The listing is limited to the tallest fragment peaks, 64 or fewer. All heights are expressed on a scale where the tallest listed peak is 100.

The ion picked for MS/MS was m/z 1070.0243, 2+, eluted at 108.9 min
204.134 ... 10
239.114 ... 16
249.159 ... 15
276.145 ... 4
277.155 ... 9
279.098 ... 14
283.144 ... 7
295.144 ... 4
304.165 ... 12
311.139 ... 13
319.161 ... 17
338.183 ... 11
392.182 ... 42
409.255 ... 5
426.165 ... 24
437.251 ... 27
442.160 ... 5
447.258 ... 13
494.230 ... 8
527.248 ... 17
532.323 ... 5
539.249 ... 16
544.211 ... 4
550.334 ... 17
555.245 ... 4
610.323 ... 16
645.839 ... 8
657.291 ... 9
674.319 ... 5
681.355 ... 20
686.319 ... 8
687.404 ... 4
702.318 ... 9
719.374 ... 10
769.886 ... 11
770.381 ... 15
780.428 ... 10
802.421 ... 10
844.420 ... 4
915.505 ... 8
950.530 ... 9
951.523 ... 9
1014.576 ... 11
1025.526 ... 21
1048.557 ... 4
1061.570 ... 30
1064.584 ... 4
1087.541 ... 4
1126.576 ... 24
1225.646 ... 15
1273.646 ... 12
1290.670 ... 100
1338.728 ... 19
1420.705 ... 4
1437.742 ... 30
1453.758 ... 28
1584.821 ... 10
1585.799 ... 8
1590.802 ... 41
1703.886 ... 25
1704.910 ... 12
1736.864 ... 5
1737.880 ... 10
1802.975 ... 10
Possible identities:
- LYDYFFPENGLVAYKDGK (confidence 0.99)
Modifications: none
Calculated monoisotopic mass: 2138.0361 Da
Precursor error: -0.9 ppm
Stretches of unproven order: L1-Y2, P7-E8, G10-L11, G17-K18
Matched peaks: y2+ at 204.13, y3+ at 319.16, y4+ at 447.26, y5+ at 610.32, y6+ at 681.36, y7+ at 780.43, y9+ at 950.53, y10+ at 1064.58, y12+ at 1290.67, y12++ at 645.84, y13+ at 1437.74, y13++ at 719.37, y14+ at 1584.82, b2+ at 277.16, b3+ at 392.18, b4+ at 555.25, b5+ at 702.32, y12-NH3+ at 1273.65, y13-NH3+ at 1420.71, a2+ at 249.16, a4+ at 527.25, a5+ at 674.32, internal DYF at 426.17, internal YDY at 442.16

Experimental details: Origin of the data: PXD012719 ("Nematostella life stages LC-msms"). Sample: Nematostella vectensis. The digest was prepared with trypsin. Setup: Q Exactive, HCD.